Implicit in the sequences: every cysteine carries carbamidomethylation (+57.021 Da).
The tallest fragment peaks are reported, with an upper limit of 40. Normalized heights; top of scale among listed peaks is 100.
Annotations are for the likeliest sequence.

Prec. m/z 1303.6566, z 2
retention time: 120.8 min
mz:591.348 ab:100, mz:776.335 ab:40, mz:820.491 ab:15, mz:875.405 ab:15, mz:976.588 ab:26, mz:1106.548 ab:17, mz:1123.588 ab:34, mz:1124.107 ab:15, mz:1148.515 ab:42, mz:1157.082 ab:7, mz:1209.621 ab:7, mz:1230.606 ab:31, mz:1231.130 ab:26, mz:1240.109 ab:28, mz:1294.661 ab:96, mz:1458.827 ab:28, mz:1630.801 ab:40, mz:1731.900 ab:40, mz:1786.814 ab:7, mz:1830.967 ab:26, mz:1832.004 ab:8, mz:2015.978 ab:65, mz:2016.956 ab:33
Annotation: {"y5": 591.348, "y7": 820.491, "y9": 976.588, "y13": 1458.827, "y16": 1731.900, "y17": 1830.967, "y21++": 1123.588, "y23++": 1209.621, "b8": 776.335, "b9": 875.405, "b12": 1148.515, "b18": 1786.814, "b20": 2015.978, "b22++": 1106.548, "b23++": 1157.082, "b24++": 1230.606, "precursor-H2O++": 1294.661}
Sequence: STGDKTADVTGDLTMHGVTKPVTFK, strong, 90%
Modifications: none
Mass error: -2.7 ppm
Intensity explained: 80%
Organism: Pseudomonas putida
Neutral mass: 2605.299 Da
Stretches of unproven order: S1-T2, G3-D4, K5-D8, T10-D12, L13-H16, G17-V18, T19-K20, P21-V22

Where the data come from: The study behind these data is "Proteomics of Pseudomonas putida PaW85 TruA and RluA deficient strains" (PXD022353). Organism(s): Pseudomonas putida KT2440. Sample details: strain: PaW85 (KT2440 isogenic); material: whole cells; genotype: rluA deletion; medium: M9 glucose + casamino acids; time: mid-log phase. Protease used: trypsin. Spectra were acquired on LTQ Orbitrap XL.